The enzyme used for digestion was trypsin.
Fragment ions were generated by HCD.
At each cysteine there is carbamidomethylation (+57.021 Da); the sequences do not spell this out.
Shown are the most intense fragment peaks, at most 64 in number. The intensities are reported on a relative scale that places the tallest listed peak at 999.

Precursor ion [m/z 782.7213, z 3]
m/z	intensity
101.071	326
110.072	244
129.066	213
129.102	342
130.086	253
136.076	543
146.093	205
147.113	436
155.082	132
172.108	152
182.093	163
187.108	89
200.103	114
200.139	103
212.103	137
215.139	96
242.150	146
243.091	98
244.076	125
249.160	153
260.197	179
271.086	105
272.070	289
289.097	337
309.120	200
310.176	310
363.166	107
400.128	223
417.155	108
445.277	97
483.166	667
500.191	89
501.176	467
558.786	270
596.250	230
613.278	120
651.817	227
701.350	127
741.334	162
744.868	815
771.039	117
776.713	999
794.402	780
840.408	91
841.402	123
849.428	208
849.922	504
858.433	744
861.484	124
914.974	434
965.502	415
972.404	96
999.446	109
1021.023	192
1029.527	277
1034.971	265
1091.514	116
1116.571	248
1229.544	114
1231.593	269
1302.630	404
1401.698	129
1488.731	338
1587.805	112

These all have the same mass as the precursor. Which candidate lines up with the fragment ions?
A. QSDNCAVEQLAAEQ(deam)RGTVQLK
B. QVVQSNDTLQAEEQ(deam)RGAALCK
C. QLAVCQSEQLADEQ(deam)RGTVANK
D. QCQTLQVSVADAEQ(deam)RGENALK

Best fit: D
Matches (b and y ions) = 2 for A, 1 for B, 2 for C and 20 for D.

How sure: 90%
Alternative assignments: QCQTLQVSVADAEQRGEN(deam)ALK - 5%
Interpreted peaks, taking the likeliest candidate:
- a1, 101.07
- y1-H2O, 129.10
- y1-NH3, 130.09
- y1, 147.11
- internal VS, 187.11
- internal TL, 215.14
- internal LQ, 242.15
- y2, 260.20
- b2-H2O, 271.09
- b2-NH3, 272.07
- b2, 289.10
- b3-NH3, 400.13
- b3, 417.16
- y4, 445.28
- b4-H2O, 500.19
- b4-NH3, 501.18
- y10++, 558.79
- b5-H2O, 613.28
- y12++, 651.82
- y13++, 701.35
- b6-H2O, 741.33
- y14++, 744.87
- parent-H2O+++, 776.71
- y15++, 794.40
- b7-H2O, 840.41
- y16-H2O++, 849.43
- y16-NH3++, 849.92
- y16++, 858.43
- y17++, 914.97
- y18++, 965.50
- b18-H2O++, 999.45
- y19-NH3++, 1021.02
- y19++, 1029.53
- b19-H2O++, 1034.97
- b20-H2O++, 1091.51
- y10, 1116.57
- y11, 1231.59
- y12, 1302.63
- y13, 1401.70
- y14, 1488.73
- y15, 1587.81